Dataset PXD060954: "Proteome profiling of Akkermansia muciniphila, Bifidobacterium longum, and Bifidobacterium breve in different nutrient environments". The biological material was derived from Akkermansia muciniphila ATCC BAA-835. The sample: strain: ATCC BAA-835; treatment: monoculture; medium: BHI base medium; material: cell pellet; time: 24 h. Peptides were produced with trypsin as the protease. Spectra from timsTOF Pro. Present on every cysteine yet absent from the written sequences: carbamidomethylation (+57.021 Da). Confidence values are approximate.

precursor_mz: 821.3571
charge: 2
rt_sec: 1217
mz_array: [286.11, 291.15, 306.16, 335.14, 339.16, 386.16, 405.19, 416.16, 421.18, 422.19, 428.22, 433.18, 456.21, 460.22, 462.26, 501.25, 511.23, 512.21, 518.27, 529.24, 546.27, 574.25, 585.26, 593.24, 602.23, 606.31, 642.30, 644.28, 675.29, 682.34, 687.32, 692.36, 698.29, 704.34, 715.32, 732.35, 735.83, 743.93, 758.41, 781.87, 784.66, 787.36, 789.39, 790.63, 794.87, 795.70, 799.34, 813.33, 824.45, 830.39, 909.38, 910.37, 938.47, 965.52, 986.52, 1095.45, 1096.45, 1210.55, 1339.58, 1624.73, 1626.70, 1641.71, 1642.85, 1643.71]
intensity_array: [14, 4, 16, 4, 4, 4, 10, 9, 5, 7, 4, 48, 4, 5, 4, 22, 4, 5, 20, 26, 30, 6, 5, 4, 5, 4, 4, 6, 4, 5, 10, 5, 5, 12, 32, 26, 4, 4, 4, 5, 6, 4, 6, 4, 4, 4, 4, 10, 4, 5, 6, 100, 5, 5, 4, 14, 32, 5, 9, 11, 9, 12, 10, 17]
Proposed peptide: NGNFIWPGYGDN[+0.9840]MR, probability 99%
Theoretical neutral mass: 1640.7042 Da
Precursor mass error: -2.8 ppm
Share of listed intensity explained: 59%
Precursor neutral mass: 1640.700 Da
Order not shown by the fragments: N1-G2, G8-Y9, G10-D11, M13-R14
Annotated peaks: {"y2": 306.16, "y3": 421.18, "y5": 593.24, "y7": 813.33, "y8": 910.37, "y9": 1096.45, "y12 2+": 735.83, "b3": 286.11, "b4": 433.18, "b5": 546.27, "b6": 732.35, "y11-NH3": 1339.58, "b4-NH3": 416.16, "b5-NH3": 529.24, "b6-NH3": 715.32, "a4": 405.19, "a5": 518.27, "precursor": 1641.71}